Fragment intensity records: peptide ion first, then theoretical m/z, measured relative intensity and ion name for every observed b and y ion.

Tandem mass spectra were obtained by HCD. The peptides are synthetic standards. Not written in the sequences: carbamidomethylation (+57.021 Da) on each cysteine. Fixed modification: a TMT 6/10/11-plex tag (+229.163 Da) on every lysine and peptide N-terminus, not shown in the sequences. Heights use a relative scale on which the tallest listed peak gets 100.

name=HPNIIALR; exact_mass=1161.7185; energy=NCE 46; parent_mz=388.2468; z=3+
* 175.119 -> 68 "y1"
* 184.118 -> 7 "b1^2"
* 232.645 -> 2 "b2^2"
* 288.203 -> 9 "y2"
* 289.666 -> 9 "b3^2"
* 359.240 -> 29 "y3"
* 367.229 -> 100 "b1"
* 464.282 -> 1 "b2"
* 472.324 -> 18 "y4"
* 578.325 -> 7 "b3"
* 585.408 -> 5 "y5"
* 699.451 -> 5 "y6"

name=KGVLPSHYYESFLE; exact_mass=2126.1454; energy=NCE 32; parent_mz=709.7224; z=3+
* 148.060 -> 11 "y1"
* 261.145 -> 17 "y2"
* 294.218 -> 1 "b1^2"
* 372.263 -> 4 "b3^2"
* 408.213 -> 1 "y3"
* 428.805 -> 13 "b4^2"
* 477.331 -> 1 "b5^2"
* 520.847 -> 33 "b6^2"
* 587.428 -> 1 "b1"
* 589.377 -> 100 "b7^2"
* 670.908 -> 40 "b8^2"
* 743.518 -> 3 "b3"
* 752.440 -> 12 "b9^2"
* 816.961 -> 15 "b10^2"
* 856.602 -> 7 "b4"
* 860.477 -> 11 "b11^2"
* 934.011 -> 3 "b12^2"
* 1040.687 -> 3 "b6"

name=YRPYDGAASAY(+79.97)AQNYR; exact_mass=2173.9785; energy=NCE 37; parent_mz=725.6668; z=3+
* 175.119 -> 8 "y1"
* 275.171 -> 3 "b2^2"
* 338.182 -> 4 "y2"
* 393.234 -> 1 "b1"
* 405.229 -> 3 "b4^2"
* 452.225 -> 3 "y3"
* 462.742 -> 100 "b5^2"
* 491.253 -> 3 "b6^2"
* 526.772 -> 2 "b7^2"
* 562.290 -> 4 "b8^2"
* 580.284 -> 3 "y4"
* 605.806 -> 3 "b9^2"
* 641.325 -> 5 "b10^2"
* 651.321 -> 4 "y5"
* 762.840 -> 4 "b11^2"
* 798.358 -> 2 "b12^2"
* 894.351 -> 3 "y6"
* 919.409 -> 1 "b14^2"
* 924.478 -> 3 "b5"
* 965.388 -> 3 "y7"
* 1000.941 -> 1 "b15^2"
* 1052.420 -> 3 "y8"
* 1123.457 -> 2 "y9"
* 1251.515 -> 19 "y11"

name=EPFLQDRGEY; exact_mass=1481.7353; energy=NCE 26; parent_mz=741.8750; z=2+
* 182.081 -> 5 "y1"
* 359.213 -> 100 "b1"
* 456.266 -> 2 "b2"
* 524.246 -> 37 "y4"
* 558.306 -> 24 "b7^2"
* 562.772 -> 6 "y9^2"
* 586.817 -> 3 "b8^2"
* 603.334 -> 12 "b3"
* 639.273 -> 3 "y5"
* 651.338 -> 40 "b9^2"
* 716.418 -> 16 "b4"
* 767.332 -> 5 "y6"
* 844.477 -> 13 "b5"
* 880.416 -> 4 "y7"
* 959.504 -> 32 "b6"
* 1027.484 -> 3 "y8"
* 1124.537 -> 91 "y9"

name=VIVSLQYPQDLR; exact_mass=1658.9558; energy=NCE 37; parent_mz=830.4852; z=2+
* 175.119 -> 21 "y1"
* 288.203 -> 100 "y2"
* 329.239 -> 50 "b1"
* 403.230 -> 2 "y3"
* 442.323 -> 36 "b2"
* 541.391 -> 23 "b3"
* 628.341 -> 8 "y5"
* 628.423 -> 18 "b4"
* 741.507 -> 11 "b5"
* 791.405 -> 8 "y6"
* 869.566 -> 30 "b6"
* 919.463 -> 6 "y7"
* 1032.629 -> 15 "b7"
* 1119.579 -> 21 "y9"
* 1218.648 -> 19 "y10"
* 1331.732 -> 27 "y11"
* 1372.767 -> 7 "b10"
* 1485.851 -> 3 "b11"

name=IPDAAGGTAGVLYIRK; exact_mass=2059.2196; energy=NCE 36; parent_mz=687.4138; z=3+
* 343.254 -> 51 "b1"
* 376.276 -> 10 "y1"
* 461.308 -> 1 "y5^2"
* 532.377 -> 2 "y2"
* 539.353 -> 2 "y7^2"
* 555.334 -> 11 "b3"
* 574.871 -> 2 "y8^2"
* 625.395 -> 2 "y9^2"
* 626.371 -> 3 "b4"
* 653.906 -> 2 "y10^2"
* 682.417 -> 8 "y11^2"
* 697.408 -> 3 "b5"
* 717.935 -> 7 "y12^2"
* 753.454 -> 35 "y13^2"
* 808.524 -> 3 "y4"
* 810.967 -> 7 "y14^2"
* 811.451 -> 7 "b7"
* 842.983 -> 2 "b15^2"
* 859.494 -> 100 "y15^2"
* 912.499 -> 1 "b8"
* 921.608 -> 4 "y5"
* 1020.677 -> 1 "y6"
* 1040.557 -> 5 "b10"
* 1077.698 -> 6 "y7"
* 1139.626 -> 2 "b11"
* 1148.735 -> 4 "y8"
* 1249.783 -> 2 "y9"
* 1306.804 -> 3 "y10"
* 1363.826 -> 6 "y11"
* 1434.863 -> 3 "y12"
* 1505.900 -> 1 "y13"
* 1620.927 -> 1 "y14"

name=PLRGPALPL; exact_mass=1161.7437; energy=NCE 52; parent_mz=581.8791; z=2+
* 132.102 -> 2 "y1"
* 229.155 -> 100 "y2"
* 327.223 -> 10 "b1"
* 342.239 -> 2 "y3"
* 375.745 -> 11 "b5^2"
* 411.263 -> 9 "b6^2"
* 440.307 -> 31 "b2"
* 596.408 -> 8 "b3"
* 723.451 -> 2 "y7"
* 750.482 -> 16 "b5"
* 821.519 -> 9 "b6"

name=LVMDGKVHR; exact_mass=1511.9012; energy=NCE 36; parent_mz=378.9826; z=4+
* 156.593 -> 3 "y2^2"
* 175.119 -> 38 "y1"
* 206.127 -> 2 "y3^2"
* 275.847 -> 3 "y5^3"
* 312.178 -> 13 "y2"
* 314.189 -> 1 "y6^3"
* 343.254 -> 100 "b1"
* 384.756 -> 4 "y4^2"
* 411.246 -> 9 "y3"
* 413.266 -> 54 "y5^2"
* 442.323 -> 71 "b2"
* 470.780 -> 56 "y6^2"
* 536.300 -> 18 "y7^2"
* 551.838 -> 3 "b6^2"
* 573.363 -> 6 "b3"
* 688.390 -> 2 "b4"

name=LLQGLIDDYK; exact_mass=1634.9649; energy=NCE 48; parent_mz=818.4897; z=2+
* 343.254 -> 100 "b1"
* 376.276 -> 26 "y1"
* 456.338 -> 38 "b2"
* 539.339 -> 36 "y2"
* 584.397 -> 23 "b3"
* 641.418 -> 27 "b4"
* 654.366 -> 9 "y3"
* 754.502 -> 7 "b5"
* 769.393 -> 6 "y4"
* 867.586 -> 1 "b6"
* 882.477 -> 2 "y5"
* 982.613 -> 2 "b7"
* 1052.583 -> 2 "y7"
* 1097.640 -> 2 "b8"

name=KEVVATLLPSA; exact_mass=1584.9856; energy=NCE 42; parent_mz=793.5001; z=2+
* 177.087 -> 13 "y2"
* 274.140 -> 44 "y3"
* 387.224 -> 2 "y4"
* 493.326 -> 100 "b5^2"
* 543.850 -> 61 "b6^2"
* 587.428 -> 12 "b1"
* 600.392 -> 5 "b7^2"
* 716.471 -> 21 "b2"
* 815.539 -> 17 "b3"
* 914.608 -> 16 "b4"
* 985.645 -> 17 "b5"
* 1086.692 -> 12 "b6"
* 1199.776 -> 3 "b7"

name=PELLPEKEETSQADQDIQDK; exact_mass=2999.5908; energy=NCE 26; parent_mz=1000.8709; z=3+
* 376.276 -> 100 "y1"
* 682.434 -> 67 "b4"
* 732.445 -> 33 "y4"
* 975.531 -> 33 "y6"
* 1013.541 -> 100 "b14^2"
* 1135.084 -> 67 "b16^2"
* 1160.089 -> 67 "y16^2"
* 1313.168 -> 33 "b19^2"

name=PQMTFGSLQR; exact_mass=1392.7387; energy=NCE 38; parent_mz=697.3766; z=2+
* 175.119 -> 100 "y1"
* 303.178 -> 14 "y2"
* 327.223 -> 1 "b1"
* 416.262 -> 52 "y3"
* 455.282 -> 27 "b2"
* 470.239 -> 1 "y8^2"
* 503.294 -> 2 "y4"
* 560.315 -> 8 "y5"
* 586.322 -> 17 "b3"
* 687.370 -> 22 "b4"
* 707.383 -> 9 "y6"
* 808.431 -> 9 "y7"
* 834.438 -> 9 "b5"
* 891.460 -> 16 "b6"
* 939.472 -> 9 "y8"
* 978.492 -> 26 "b7"
* 1067.530 -> 5 "y9"
* 1091.576 -> 6 "b8"

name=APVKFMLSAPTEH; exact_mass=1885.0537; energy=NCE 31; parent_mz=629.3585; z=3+
* 156.077 -> 100 "y1"
* 285.119 -> 13 "y2"
* 301.207 -> 18 "b1"
* 386.167 -> 3 "y3"
* 427.797 -> 6 "b4^2"
* 483.220 -> 24 "y4"
* 497.328 -> 1 "b3"
* 501.331 -> 11 "b5^2"
* 554.257 -> 4 "y5"
* 566.851 -> 19 "b6^2"
* 641.289 -> 3 "y6"
* 666.909 -> 40 "b8^2"
* 702.428 -> 67 "b9^2"
* 750.954 -> 3 "b10^2"
* 754.373 -> 2 "y7"
* 793.434 -> 7 "y12^2"
* 801.478 -> 19 "b11^2"
* 865.999 -> 37 "b12^2"
* 1245.779 -> 1 "b7"
* 1403.849 -> 2 "b9"

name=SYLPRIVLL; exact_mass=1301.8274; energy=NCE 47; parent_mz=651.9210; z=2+
* 132.102 -> 3 "y1"
* 245.186 -> 8 "y2"
* 317.202 -> 30 "b1"
* 423.755 -> 33 "b5^2"
* 480.266 -> 74 "b2"
* 529.832 -> 3 "b7^2"
* 593.350 -> 100 "b3"
* 613.440 -> 1 "y5"
* 690.402 -> 4 "b4"
* 710.492 -> 14 "y6"
* 823.576 -> 3 "y7"
* 986.640 -> 6 "y8"